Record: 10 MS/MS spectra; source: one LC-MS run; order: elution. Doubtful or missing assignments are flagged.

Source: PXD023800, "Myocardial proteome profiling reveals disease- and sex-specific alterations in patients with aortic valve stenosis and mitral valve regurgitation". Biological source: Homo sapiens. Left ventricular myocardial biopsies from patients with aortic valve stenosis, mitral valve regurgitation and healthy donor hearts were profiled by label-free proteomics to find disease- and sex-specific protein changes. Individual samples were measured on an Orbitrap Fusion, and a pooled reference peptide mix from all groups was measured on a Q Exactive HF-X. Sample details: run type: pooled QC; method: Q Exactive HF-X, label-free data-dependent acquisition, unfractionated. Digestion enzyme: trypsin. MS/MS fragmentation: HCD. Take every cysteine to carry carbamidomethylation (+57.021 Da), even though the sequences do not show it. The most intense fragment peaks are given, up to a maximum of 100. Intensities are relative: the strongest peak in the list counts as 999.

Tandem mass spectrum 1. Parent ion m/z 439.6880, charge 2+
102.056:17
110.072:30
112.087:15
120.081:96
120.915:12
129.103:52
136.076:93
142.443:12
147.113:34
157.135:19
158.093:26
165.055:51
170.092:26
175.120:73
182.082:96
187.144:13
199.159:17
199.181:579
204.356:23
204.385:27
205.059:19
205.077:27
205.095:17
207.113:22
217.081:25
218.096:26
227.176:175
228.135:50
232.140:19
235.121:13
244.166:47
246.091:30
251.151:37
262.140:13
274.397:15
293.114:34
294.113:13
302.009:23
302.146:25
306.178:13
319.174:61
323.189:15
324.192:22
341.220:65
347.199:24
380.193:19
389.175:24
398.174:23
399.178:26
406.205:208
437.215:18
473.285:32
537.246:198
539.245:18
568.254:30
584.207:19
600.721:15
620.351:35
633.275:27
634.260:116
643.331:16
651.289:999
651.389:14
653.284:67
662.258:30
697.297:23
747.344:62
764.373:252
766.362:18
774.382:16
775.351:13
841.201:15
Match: LHEGMEY
P(correct): 75%
Peak identities:
ion	m/z
imm(E)	102.056
imm(H)	110.072
imm(Y)	136.076
y1	182.082
b2	251.151
y2-H2O	293.114
b3	380.193
b4	437.215
b5	568.254
b6	697.297

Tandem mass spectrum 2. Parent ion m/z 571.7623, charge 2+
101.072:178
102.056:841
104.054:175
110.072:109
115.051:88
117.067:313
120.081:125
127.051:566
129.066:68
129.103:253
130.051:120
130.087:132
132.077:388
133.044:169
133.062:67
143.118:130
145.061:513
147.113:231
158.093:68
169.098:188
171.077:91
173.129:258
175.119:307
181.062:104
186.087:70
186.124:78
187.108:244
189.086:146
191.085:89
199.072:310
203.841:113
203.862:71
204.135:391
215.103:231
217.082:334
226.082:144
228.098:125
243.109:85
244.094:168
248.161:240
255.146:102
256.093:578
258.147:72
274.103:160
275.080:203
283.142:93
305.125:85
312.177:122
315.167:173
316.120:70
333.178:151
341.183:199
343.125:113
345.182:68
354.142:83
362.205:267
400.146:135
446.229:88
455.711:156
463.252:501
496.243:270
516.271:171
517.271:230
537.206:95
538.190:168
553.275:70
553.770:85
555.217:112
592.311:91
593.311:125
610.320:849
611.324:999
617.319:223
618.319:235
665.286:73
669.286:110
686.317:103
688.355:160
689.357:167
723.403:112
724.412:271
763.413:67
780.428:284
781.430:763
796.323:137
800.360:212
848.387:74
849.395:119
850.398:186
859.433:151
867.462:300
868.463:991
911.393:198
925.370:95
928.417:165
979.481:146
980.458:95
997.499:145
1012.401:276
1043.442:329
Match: VDQNW(+3.99)YEGK
P(correct): 40%
Peak identities:
ion	m/z
imm(Q)	101.072
imm(E)	102.056
y1-H2O	129.103
y1-NH3	130.087
y1	147.113
y2-H2O	186.124
a2	187.108
y2	204.135
b2	215.103
a3	315.167
y3	333.178
y7-H2O²⁺	455.711
y4	496.243
y5-NH3	669.286
y5	686.317
y6	800.360
y7-NH3	911.393
y7	928.417
y8	1043.442

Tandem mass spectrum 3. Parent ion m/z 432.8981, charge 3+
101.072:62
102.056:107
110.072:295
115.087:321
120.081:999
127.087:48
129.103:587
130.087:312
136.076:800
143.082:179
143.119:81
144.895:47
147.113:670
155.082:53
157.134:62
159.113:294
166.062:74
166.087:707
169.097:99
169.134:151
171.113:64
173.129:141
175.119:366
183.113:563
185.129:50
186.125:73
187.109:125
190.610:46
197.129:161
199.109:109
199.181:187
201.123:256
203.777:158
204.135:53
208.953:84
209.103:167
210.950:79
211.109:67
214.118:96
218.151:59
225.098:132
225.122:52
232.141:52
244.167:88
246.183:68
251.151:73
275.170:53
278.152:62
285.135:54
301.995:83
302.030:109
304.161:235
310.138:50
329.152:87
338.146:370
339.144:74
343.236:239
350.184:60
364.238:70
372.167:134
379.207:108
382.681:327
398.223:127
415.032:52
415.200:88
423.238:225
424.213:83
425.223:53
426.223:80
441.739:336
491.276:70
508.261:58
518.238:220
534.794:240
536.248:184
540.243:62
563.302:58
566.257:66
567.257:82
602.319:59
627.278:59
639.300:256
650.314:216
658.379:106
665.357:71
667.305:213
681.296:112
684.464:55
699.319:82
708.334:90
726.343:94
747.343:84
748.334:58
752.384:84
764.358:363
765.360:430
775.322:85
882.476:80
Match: EVSVSHDTVPVK
P(correct): 99%
Peak identities:
ion	m/z
a1	102.056
imm(H)	110.072
y1-H2O	129.103
y1-NH3	130.087
y1	147.113
a2	201.123
b2-H2O	211.109
y2	246.183
y3	343.236
y7²⁺	398.223
y8²⁺	441.739
y9²⁺	491.276
y10²⁺	534.794
b6	639.300
y6	658.379
y8	882.476

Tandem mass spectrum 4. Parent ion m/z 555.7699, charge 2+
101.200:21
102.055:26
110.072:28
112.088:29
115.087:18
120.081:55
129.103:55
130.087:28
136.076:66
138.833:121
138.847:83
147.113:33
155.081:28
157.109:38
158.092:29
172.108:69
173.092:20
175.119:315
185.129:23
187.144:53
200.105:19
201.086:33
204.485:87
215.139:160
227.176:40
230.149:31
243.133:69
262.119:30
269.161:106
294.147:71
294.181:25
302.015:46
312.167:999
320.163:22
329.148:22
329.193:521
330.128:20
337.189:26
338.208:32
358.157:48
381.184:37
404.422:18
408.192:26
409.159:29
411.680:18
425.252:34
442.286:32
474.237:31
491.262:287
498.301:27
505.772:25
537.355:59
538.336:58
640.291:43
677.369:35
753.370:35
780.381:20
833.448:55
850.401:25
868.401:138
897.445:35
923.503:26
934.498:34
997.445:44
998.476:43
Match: LEDLSSEW(+3.99)K
P(correct): 40%
Peak identities:
ion	m/z
imm(E)	102.055
y1-H2O	129.103
y1-NH3	130.087
y1	147.113
a2	215.139
b2	243.133
y2-NH3	320.163
y2	337.189
b3	358.157
y5	640.291
y6	753.370
y7-H2O	850.401
y7	868.401
y8	997.445

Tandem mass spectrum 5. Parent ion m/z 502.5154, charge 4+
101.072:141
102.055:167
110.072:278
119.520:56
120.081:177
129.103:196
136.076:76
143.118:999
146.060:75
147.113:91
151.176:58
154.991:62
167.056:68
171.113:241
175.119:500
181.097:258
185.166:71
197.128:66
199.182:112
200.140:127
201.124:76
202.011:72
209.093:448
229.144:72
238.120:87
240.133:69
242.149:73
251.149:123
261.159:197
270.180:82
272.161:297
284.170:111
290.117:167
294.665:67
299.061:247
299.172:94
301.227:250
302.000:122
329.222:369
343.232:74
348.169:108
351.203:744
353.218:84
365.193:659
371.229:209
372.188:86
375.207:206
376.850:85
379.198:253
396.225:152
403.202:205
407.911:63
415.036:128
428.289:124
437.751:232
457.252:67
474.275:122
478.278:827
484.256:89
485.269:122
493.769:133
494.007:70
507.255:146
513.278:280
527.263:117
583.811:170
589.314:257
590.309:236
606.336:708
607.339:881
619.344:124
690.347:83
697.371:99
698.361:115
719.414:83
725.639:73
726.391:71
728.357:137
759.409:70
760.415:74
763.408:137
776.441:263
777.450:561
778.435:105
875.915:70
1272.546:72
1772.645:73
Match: KQDIENILHW(+3.99)NVTQHK
P(correct): 40%
Peak identities:
ion	m/z
imm(Q)	101.072
imm(E)	102.055
imm(H)	110.072
b2-H2O²⁺	120.081
y1-H2O	129.103
y1	147.113
b2-NH3	240.133
y2	284.170
b3	372.188
b4	485.269
y4	513.278
y8²⁺	527.263
y9²⁺	583.811
y11²⁺	697.371
b11²⁺	698.361
y6	726.391
b6	728.357

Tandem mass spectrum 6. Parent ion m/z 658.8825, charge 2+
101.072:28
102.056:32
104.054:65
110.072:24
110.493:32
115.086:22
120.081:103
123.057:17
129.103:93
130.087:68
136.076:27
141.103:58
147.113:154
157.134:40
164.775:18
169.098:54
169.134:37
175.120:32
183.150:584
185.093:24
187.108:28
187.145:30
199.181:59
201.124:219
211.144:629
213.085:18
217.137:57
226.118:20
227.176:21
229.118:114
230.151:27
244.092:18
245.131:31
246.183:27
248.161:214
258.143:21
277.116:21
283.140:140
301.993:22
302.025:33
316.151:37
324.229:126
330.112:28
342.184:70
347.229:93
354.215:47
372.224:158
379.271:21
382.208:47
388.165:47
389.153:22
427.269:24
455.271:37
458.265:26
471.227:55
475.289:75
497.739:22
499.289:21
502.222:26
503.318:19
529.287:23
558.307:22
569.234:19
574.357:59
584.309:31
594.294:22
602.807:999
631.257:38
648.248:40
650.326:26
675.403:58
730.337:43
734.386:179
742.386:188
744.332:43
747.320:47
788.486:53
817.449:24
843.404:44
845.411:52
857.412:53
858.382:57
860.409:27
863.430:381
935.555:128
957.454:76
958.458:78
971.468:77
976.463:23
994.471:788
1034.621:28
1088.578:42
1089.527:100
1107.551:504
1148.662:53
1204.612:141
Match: PANVFITATGVVK
P(correct): 90%
Peak identities:
ion	m/z
imm(F)	120.081
y1-H2O	129.103
y1-NH3	130.087
a2	141.103
y1	147.113
b2	169.098
y2	246.183
b3	283.140
a4	354.215
b4	382.208
y5	503.318
y6	574.357
y7	675.403
y8	788.486
y9	935.555
y10	1034.621
y11	1148.662

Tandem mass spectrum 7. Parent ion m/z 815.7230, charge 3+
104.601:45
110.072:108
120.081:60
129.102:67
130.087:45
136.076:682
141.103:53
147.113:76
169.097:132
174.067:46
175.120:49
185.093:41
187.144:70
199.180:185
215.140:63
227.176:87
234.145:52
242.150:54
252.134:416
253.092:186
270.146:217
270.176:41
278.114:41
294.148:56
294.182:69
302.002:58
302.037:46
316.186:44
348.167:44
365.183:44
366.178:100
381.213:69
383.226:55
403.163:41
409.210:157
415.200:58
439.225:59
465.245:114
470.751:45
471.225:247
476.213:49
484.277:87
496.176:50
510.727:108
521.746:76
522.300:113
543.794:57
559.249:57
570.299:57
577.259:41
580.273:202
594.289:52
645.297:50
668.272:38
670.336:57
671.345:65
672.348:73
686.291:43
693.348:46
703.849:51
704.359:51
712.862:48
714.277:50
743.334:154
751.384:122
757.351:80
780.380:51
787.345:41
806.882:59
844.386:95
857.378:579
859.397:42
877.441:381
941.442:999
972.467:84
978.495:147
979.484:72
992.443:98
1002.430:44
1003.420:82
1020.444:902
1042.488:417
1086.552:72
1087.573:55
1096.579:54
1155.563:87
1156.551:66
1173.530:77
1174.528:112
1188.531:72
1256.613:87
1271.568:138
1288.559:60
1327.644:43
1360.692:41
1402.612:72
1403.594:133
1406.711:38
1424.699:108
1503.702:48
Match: HDIVDYNYPATLTPSYQTAM(+15.99)K isolated at M+1
P(correct): 99%
Peak identities:
ion	m/z
imm(H)	110.072
y1-H2O	129.102
y1-NH3	130.087
imm(Y)	136.076
internal PA-CO	141.103
y1	147.113
internal PA	169.097
internal PS	185.093
internal TL-CO	187.144
internal TL	215.140
internal PAT-H2O	252.134
b2	253.092
internal PAT	270.146
internal YN	278.114
y2	294.148
internal TLT	316.186
b3-H2O	348.167
y3	365.183
b3	366.178
internal PATL	383.226
y8-CH4SO²⁺	439.225
b4	465.245
y8²⁺	471.225
internal PSYQ	476.213
internal PATLT	484.277
b8²⁺	510.727
y9²⁺	521.746
b9²⁺	559.249
y5-NH3	577.259
b5	580.273
y5	594.289
b11²⁺	645.297
y13-H2O²⁺	703.849
y13²⁺	712.862
b6	743.334
y6	757.351
y7	844.386
b7	857.378
y8-CH4SO	877.441
y8	941.442
a8	992.443
b8-H2O	1002.430
b8-NH3	1003.420
b8	1020.444
y9	1042.488
y10	1155.563
b10	1188.531
y11	1256.613
b11-H2O	1271.568
y12	1327.644
y13-H2O	1406.711
y13	1424.699
b13	1503.702

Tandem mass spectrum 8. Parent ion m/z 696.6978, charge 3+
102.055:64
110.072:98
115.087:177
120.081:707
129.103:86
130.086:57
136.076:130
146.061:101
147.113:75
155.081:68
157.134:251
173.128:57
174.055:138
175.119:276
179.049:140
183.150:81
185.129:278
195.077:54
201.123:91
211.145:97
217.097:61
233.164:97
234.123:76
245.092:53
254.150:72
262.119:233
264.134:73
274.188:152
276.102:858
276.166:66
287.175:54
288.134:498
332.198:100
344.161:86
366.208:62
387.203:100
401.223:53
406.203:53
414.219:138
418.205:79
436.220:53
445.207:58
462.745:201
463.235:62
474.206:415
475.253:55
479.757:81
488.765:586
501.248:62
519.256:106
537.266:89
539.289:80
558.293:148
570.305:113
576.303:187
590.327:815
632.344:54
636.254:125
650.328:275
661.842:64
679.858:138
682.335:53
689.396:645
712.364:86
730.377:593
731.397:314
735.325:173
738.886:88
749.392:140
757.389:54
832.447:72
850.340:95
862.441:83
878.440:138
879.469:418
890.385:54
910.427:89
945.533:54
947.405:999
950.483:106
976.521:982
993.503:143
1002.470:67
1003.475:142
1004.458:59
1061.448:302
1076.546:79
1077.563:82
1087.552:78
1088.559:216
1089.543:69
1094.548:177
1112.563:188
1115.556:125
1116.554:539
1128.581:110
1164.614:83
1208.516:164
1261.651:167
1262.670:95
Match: LPYTTPGPPSTPW(+3.99)VTNVTR
P(correct): 90%
Peak identities:
ion	m/z
imm(Y)	136.076
y1	175.119
a2	183.150
b2	211.145
y2	276.166
internal PW(+3.99)V	387.203
internal PGPPS	436.220
b4	475.253
y8-H2O²⁺	479.757
y8²⁺	488.765
internal PGPPST	537.266
y9²⁺	539.289
b5-H2O	558.293
b5	576.303
y5	590.327
y12²⁺	679.858
y6	689.396
b7-H2O	712.364
b7	730.377
y7-NH3	862.441
y7	879.469
y8	976.521
b10-H2O	993.503
y9	1077.563
b11-H2O	1094.548
b11	1112.563
y11	1261.651

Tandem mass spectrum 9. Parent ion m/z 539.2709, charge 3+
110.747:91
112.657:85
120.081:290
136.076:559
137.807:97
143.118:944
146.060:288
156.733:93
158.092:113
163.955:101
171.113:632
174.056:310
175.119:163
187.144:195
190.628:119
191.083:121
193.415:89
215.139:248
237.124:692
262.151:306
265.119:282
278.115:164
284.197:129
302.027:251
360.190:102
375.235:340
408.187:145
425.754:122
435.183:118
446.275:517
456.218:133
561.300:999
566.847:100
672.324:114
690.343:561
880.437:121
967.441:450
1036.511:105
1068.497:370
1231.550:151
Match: GLLTYTSW(+3.99)EDALSR
P(correct): 85%
Peak identities:
ion	m/z
imm(Y)	136.076
a2	143.118
y1-NH3	158.092
b2	171.113
y1	175.119
internal LT-CO	187.144
internal LT	215.139
internal TY-CO	237.124
y2	262.151
internal TY	265.119
internal SW(+3.99)	278.115
b3	284.197
y3	375.235
y4	446.275
y5	561.300
y6	690.343
y8	967.441
y9	1068.497
y10	1231.550

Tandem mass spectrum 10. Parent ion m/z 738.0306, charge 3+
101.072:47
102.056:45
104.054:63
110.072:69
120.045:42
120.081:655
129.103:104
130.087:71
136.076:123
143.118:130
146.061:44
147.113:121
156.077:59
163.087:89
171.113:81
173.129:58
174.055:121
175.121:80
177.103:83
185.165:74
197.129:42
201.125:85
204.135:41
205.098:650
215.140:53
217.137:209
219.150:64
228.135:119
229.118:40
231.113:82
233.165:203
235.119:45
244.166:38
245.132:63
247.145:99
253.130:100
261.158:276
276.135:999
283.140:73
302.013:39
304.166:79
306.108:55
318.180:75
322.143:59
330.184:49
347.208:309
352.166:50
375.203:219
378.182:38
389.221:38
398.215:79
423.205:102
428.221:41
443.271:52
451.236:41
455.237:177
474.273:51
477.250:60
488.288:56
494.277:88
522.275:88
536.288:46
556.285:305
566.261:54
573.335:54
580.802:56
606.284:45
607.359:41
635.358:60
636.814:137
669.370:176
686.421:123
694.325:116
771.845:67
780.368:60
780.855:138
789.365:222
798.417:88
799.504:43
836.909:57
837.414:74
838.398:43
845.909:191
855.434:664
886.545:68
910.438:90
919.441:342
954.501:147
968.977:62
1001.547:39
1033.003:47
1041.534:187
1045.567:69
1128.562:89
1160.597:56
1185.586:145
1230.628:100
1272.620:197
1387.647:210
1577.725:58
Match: FGAVFLW(+3.99)DSGSSVGEITGHNK
P(correct): 90%
Peak identities:
ion	m/z
imm(E)	102.056
imm(H)	110.072
imm(F)	120.081
y1-H2O	129.103
y1-NH3	130.087
internal AV-CO	143.118
y1	147.113
internal AV	171.113
a2	177.103
internal IT-H2O	197.129
b2	205.098
internal IT	215.140
internal VF-CO	219.150
internal GAV	228.135
internal VF	247.145
y2	261.158
b3	276.135
internal LW(+3.99)	304.166
internal W(+3.99)D	306.108
internal AVF	318.180
a4	347.208
b4	375.203
y3	398.215
y8²⁺	428.221
internal FLW(+3.99)	451.236
y4	455.237
a5	494.277
b5	522.275
y5	556.285
internal FLW(+3.99)D	566.261
a6	607.359
b6	635.358
y13²⁺	636.814
y6	669.370
y14²⁺	694.325
y15-NH3²⁺	780.855
y15²⁺	789.365
y7	798.417
y16-H2O²⁺	836.909
y16-H2O²⁺ M+1	837.414
y16²⁺	845.909
y8	855.434
y17-H2O²⁺	910.438
y17²⁺	919.441
y9	954.501
y18²⁺	968.977
y20²⁺	1033.003
y10	1041.534
y11	1128.562
y12	1185.586
y13	1272.620
y14	1387.647
y15	1577.725